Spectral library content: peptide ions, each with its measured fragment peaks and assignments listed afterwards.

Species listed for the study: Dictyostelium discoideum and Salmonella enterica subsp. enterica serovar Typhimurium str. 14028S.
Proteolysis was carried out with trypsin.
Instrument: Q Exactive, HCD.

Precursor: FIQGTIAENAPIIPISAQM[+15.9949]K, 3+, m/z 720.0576
101.071	11.6 <imm Q>
102.055	7.0 <imm E>
115.087	5.4
120.081	32.7 <imm F>
129.102	11.6 <y1-H2O>
133.060	94.6
136.075	40.6
143.081	7.5
143.117	7.9
147.112	12.0 <y1>
175.086	6.3
183.149	52.3
187.071	24.7
201.123	6.5
204.097	32.3
210.025	7.7
211.143	52.0
212.102	4.2
230.112	10.3
233.164	25.9 <a2>
235.143	38.8
242.149	4.3
261.158	8.9 <b2>
263.138	27.0
275.134	15.4
287.133	3.9 <internal QGT>
315.127	8.2 <internal AEN>
317.122	8.5
324.227	8.8 <internal PII>
340.159	4.2
377.181	9.9
389.215	9.9 <b3>
395.708	34.9 <y7 2+>
452.250	4.1 <y8 2+>
453.246	7.6
454.227	11.1
516.266	11.4
523.264	9.4
547.290	4.1 <b5>
557.320	4.3 <y10 2+>
559.280	7.1
579.247	6.0
580.269	29.2 <y5>
600.298	4.1
629.356	3.9 <y6-CH4SO>
642.356	7.6 <b6-H2O>
657.318	7.6
693.349	14.2 <y6>
713.390	3.9 <b7-H2O>
726.412	59.7 <y7-CH4SO>
768.353	11.7
785.374	4.2
790.410	100.0 <y7>
840.441	4.1
860.446	4.1 <b8>
903.485	9.5 <y8>
911.463	7.4
974.466	3.9
1027.491	7.9
1032.478	10.7
1045.529	24.0 <b10>
1049.622	10.3
1050.492	6.4
1113.628	18.0 <y10>
Reliability: 0.99

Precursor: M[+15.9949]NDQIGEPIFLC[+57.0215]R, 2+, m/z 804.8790
101.071	8.3 <imm Q>
110.071	3.7
119.049	4.8
120.081	33.6 <imm F>
129.101	23.2
130.086	7.6
136.075	7.6
143.117	8.6
147.112	26.2
175.118	9.0 <y1>
178.053	15.9
197.129	6.2
198.086	3.8 <b2-CH4SO>
199.071	5.1
199.180	5.0
200.139	4.9
201.123	5.7
210.024	7.8
215.138	5.8
217.064	13.1
227.174	5.4
233.164	22.6 <internal IF-CO>
244.129	6.3
260.041	4.3
261.158	20.0 <internal IF>
262.084	25.4 <b2>
268.165	7.9
277.158	4.1
296.086	4.4
313.113	5.3 <b3-CH4SO>
331.196	18.3
335.147	9.1 <y2>
358.133	4.0 <internal NDQ>
359.101	3.9 <b3-H2O>
359.215	4.2
377.109	27.5 <b3>
382.130	4.6
394.135	18.6
396.111	4.1
403.229	4.4
416.656	4.2
427.157	5.2
435.219	14.8
441.172	4.1 <b4-CH4SO>
448.229	4.4 <y3>
488.140	6.3 <b4-NH3>
505.167	23.7 <b4>
548.286	5.0
555.210	7.6
590.257	4.5 <a5>
595.301	20.7 <y4>
601.223	5.5 <b5-NH3>
618.250	5.9 <b5>
671.339	7.4
702.298	4.9
788.426	5.5
819.879	6.7
939.487	4.9
991.498	100.0 <y8>
1104.571	26.3 <y9>
1105.557	9.8
1215.604	6.9 <y10-NH3>
1232.624	15.7 <y10>
1347.626	6.6
Reliability: 0.99

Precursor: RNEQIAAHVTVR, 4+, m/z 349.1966
101.071	3.9 <imm Q>
102.055	17.2 <imm E>
110.071	53.4 <imm H>
112.087	7.9 <imm R-NH3>
115.086	9.1
120.081	24.5
129.066	7.7
129.102	25.8
130.086	7.9
136.075	22.1
141.101	3.5
147.112	15.0
149.023	41.0
157.108	2.8 <y1-H2O>
166.061	2.8
167.033	2.7
167.081	3.2
173.128	3.7
175.119	27.5 <y1>
185.128	4.1 <internal IA>
192.076	3.4
197.128	13.6
209.103	12.5 <internal AH>
209.139	4.7 <internal HV-CO>
212.103	3.3
226.054	2.8
233.112	7.6
234.177	9.4
237.134	7.5 <internal HV>
243.156	3.5 <a2>
247.109	8.3
254.124	12.2 <b2-NH3>
257.159	3.0 <y2-NH3>
261.149	3.3
271.151	38.3 <b2>
272.981	3.5
274.186	3.1 <y2>
280.140	18.8 <internal AAH>
281.142	21.9
297.149	4.1
306.184	100.0 <y5 2+>
308.162	4.5
327.172	2.9
341.702	25.8 <y6 2+>
359.702	8.1
372.198	8.6 <a3>
375.235	31.0 <y3>
377.221	64.3 <y7 2+>
382.183	3.9 <b3-H2O>
383.166	3.1 <b3-NH3>
387.239	3.2
400.193	28.1 <b3>
417.218	40.1
433.761	11.0 <y8 2+>
438.236	2.8
474.303	61.2 <y4>
489.277	11.9 <y9-NH3 2+>
493.214	16.3
500.253	4.1 <a4>
510.238	4.0 <b4-H2O>
528.251	26.0 <b4>
583.286	3.9
611.360	18.9 <y5>
682.399	14.2 <y6>
Reliability: 0.99

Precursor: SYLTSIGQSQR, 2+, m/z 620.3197
101.071	17.4 <imm Q>
110.071	3.8
120.081	4.6
129.102	5.0
136.075	16.0 <imm Y>
143.117	3.3
147.112	4.3
157.097	7.9
173.128	3.6
175.118	12.7 <y1>
184.107	4.1
185.091	12.6
185.164	3.4
186.086	3.1 <internal GQ>
187.143	10.4 <internal LT-CO>
197.128	5.2 <internal LT-H2O>
199.180	4.5
202.118	5.0
204.134	6.2
212.102	48.9
213.159	4.6
215.138	13.8 <internal LT>
223.107	100.0 <a2>
230.112	17.5
251.101	70.7 <b2>
256.128	3.9
266.148	3.5
280.165	3.3
284.159	6.9
303.176	4.2 <y2>
317.217	3.4
319.163	3.3
322.186	3.5
325.185	36.3
343.197	6.1
364.184	14.0 <b3>
373.183	3.1 <y3-NH3>
388.252	3.5
390.208	8.1 <y3>
447.224	3.2 <b4-H2O>
465.233	6.4 <b4>
486.266	4.3 <y9-H2O 2+>
516.242	4.1
518.265	7.3 <y4>
534.250	3.4 <b5-H2O>
558.257	4.6 <y5-NH3>
564.272	4.0
575.287	71.4 <y5>
581.301	4.7
665.326	3.6
688.370	30.5 <y6>
694.390	2.9
727.407	12.6
775.402	63.6 <y7>
784.428	37.1
853.346	6.1
858.439	3.3 <y8-H2O>
859.430	3.4 <y8-NH3>
876.449	76.6 <y8>
886.432	3.3
897.512	23.1
971.521	4.7 <y9-H2O>
989.532	31.9 <y9>
1010.595	8.1
Reliability: 0.99

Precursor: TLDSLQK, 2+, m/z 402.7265
101.071	7.0 <imm Q>
123.117	14.6
129.102	4.4 <y1-H2O>
130.086	2.4 <y1-NH3>
142.122	1.7
143.117	4.2
145.049	2.6
147.112	3.8 <y1>
162.076	5.4
169.133	2.0
173.128	2.1 <internal SL-CO>
175.119	2.1
187.144	64.1 <a2>
197.128	1.3 <b2-H2O>
201.123	2.2 <internal SL>
202.107	100.0
203.066	1.5 <internal DS>
215.138	7.4 <b2>
228.122	3.7
229.116	1.1 <internal LD>
239.150	1.1
240.133	1.8
241.142	1.9
242.149	3.6 <internal LQ>
257.160	4.8 <y2-H2O>
258.144	7.0 <y2-NH3>
275.171	5.8 <y2>
284.185	2.9
298.139	6.2 <internal LDS-H2O>
316.149	3.6 <internal LDS>
333.176	2.3
388.255	2.6 <y3>
444.206	1.4 <internal DSLQ>
475.287	7.0 <y4>
572.303	2.3 <y5-H2O>
573.288	2.5 <y5-NH3>
590.313	29.2 <y5>
703.396	4.9 <y6>
Reliability: 0.99

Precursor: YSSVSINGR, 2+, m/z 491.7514
101.071	3.2
110.071	8.1
119.049	7.8
120.080	20.7
129.102	21.6
130.086	7.4
136.067	2.4
136.075	100.0 <imm Y>
136.086	2.7
141.102	2.8
143.118	10.8
147.112	11.0
158.092	1.9 <y1-NH3>
159.076	6.1
159.112	13.9 <internal SV-CO>
160.042	3.7
173.128	3.1 <internal SI-CO>
175.071	2.8 <internal SS>
175.085	2.2
175.118	15.5 <y1>
176.019	2.1
178.053	11.5
178.086	12.7
183.112	2.8 <internal SI-H2O>
187.107	5.9 <internal SV>
187.143	2.0
200.102	7.1
201.123	8.8 <internal SI>
204.133	3.6
210.025	2.6
215.138	2.2
223.107	31.7 <a2>
229.117	6.4
232.141	2.0 <y2>
233.091	11.2 <b2-H2O>
244.165	5.2
249.161	2.3
251.101	16.9 <b2>
261.156	3.1
271.176	2.1
293.116	1.8
294.143	2.4
302.113	8.2
320.123	16.2 <b3-H2O>
329.154	3.1 <y3-NH3>
333.175	1.9
346.181	10.1 <y3>
357.697	17.5 <y7-H2O 2+>
420.994	3.1
459.264	10.2 <y4>
513.229	1.8
525.234	2.5
546.297	55.0 <y5>
640.267	2.1
645.365	14.6 <y6>
664.342	2.9
732.395	58.6 <y7>
753.357	2.5
754.348	2.8
812.388	2.3
819.429	34.5 <y8>
820.422	8.1
834.387	2.0
868.368	6.4
Reliability: 0.99